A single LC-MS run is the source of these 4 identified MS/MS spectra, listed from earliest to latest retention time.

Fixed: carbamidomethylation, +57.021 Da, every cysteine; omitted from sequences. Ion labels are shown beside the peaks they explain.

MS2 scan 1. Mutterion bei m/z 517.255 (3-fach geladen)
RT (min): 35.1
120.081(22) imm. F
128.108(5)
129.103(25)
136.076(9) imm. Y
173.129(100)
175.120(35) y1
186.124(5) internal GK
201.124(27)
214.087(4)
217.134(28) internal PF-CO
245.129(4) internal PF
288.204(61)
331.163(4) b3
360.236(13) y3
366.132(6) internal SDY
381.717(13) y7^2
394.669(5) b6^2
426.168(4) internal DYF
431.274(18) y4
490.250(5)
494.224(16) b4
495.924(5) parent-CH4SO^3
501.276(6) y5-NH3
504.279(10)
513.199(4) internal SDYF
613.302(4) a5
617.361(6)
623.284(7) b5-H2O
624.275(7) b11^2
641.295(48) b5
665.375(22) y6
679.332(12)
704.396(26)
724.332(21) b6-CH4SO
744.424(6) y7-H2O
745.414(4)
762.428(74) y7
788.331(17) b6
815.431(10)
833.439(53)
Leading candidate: KSDYFM[Oxidation]PFSAGKR
Match confidence: confident
Modified residues: oxidation on M6 | Monoisotopic mass: 1548.7395 Da

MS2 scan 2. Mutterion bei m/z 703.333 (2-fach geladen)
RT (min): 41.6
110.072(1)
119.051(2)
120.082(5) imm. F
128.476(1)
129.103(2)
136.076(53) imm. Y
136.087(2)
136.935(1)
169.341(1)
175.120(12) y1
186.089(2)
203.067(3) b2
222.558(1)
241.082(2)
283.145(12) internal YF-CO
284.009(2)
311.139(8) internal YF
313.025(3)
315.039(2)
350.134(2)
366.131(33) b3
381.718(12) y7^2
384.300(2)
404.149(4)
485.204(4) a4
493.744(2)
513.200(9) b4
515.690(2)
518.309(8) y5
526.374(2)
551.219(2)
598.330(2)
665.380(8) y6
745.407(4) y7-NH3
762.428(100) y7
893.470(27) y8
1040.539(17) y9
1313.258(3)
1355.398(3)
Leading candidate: SDYFMPFSAGKR
Match confidence: confident
Modified residues: none | Monoisotopic mass: 1404.6496 Da

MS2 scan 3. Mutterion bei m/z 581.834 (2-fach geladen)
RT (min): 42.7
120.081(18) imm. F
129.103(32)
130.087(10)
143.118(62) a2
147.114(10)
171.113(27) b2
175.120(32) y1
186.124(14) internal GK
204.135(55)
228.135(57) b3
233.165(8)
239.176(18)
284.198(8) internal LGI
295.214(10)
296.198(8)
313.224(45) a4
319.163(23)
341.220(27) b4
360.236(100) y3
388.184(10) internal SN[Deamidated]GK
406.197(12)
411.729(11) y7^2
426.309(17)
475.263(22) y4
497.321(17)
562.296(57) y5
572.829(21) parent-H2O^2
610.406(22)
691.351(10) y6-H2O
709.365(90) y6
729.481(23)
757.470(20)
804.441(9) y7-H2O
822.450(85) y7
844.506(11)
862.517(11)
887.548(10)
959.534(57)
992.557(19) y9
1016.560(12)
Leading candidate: GLGILFSN[Deamidated]GKR
Match confidence: confident
Modified residues: deamidation on N8 | Monoisotopic mass: 1161.6506 Da | From protein: Cytochrome P450 2C18 (CYP2C18, P33260) | Protein positions: 109-119

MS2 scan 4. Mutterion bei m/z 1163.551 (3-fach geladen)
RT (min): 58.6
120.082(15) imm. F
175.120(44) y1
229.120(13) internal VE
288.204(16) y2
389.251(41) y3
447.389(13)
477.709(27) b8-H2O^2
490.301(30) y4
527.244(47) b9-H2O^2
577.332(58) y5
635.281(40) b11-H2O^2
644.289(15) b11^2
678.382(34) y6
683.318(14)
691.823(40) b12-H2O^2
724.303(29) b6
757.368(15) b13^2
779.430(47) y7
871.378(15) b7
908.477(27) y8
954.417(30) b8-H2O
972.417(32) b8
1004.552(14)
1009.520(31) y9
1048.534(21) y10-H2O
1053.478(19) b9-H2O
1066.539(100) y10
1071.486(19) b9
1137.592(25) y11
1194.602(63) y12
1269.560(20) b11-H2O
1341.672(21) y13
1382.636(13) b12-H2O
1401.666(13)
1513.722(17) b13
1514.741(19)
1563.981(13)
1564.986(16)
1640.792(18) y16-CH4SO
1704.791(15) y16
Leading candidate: HNQQSEFTVESLIATVTDM[Oxidation]FGAGTETTSTTLR
Match confidence: fairly confident
Modified residues: oxidation on M19 | Monoisotopic mass: 3487.6413 Da | From protein: Cytochrome P450 2C18 (CYP2C18, P33260) | Protein positions: 276-307

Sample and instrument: The sample comes from Homo sapiens. Peptides were produced with trypsin as the protease. The data were collected using HCD fragmentation.